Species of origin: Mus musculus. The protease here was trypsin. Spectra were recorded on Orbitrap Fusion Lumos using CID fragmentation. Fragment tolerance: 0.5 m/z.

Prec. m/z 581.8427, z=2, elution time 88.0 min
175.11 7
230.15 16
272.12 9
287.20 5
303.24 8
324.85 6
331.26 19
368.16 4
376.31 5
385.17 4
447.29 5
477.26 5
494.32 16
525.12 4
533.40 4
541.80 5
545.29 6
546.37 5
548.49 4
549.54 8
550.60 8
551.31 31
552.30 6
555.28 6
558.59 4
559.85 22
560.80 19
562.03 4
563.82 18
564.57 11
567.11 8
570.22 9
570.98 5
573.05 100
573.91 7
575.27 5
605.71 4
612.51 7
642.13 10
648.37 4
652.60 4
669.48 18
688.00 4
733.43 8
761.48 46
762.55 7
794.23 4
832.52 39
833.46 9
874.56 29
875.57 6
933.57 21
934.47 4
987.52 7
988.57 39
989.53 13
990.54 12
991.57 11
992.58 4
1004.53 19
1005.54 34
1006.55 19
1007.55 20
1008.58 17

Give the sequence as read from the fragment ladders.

For precursor m/z 581.8427 and charge 2+: neutral mass 1161.671 Da.

y ions, from the C-terminus, starting at water plus a proton (19.018):
y1 175.11: +156.09 = R
y 612.51: +437.40 = a gap, left open
y 669.48: +56.97 = G
y 832.52: +163.04 = Y
Remaining mass between the last y ion and MH+: 330.16 = T with the terminal +229.16

b ladder as read from the N-terminus, with a proton (1.007) as the base:
b1 331.26: +330.25 = T with the terminal +229.16
b2 494.32: +163.06 = Y
b3 551.31: +56.99 = G
b4 648.37: +97.06 = P
b5 761.48: +113.11 = L/I
b6 874.56: +113.08 = L/I
b7 988.57: +114.01 = N
The whole peptide (MH+ - H2O) lies 156.10 above the last b ion, matching R

[+229.1629]-TYGPLLNR is the matched peptide, and its calculated mass is 1161.671 Da. Telling L from I takes more than these masses.

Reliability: 99%
Ions assigned: y1 at 175.11 | y5 at 612.51 | y6 at 669.48 | y7 at 832.52 | b1 at 331.26 | b2 at 494.32 | b3 at 551.31 | b4 at 648.37 | b5 at 761.48 | b6 at 874.56 | b7 at 988.57 | y2-NH3 at 272.12 | y3-NH3 at 385.17 | b3-H2O at 533.40 | a1 at 303.24 | a5 at 733.43 | p-H2O^2+ at 573.05 | b3 isotope at 552.30 | b5 isotope at 762.55 | y7 isotope at 833.46 | b6 isotope at 875.57 | b7 isotope at 989.53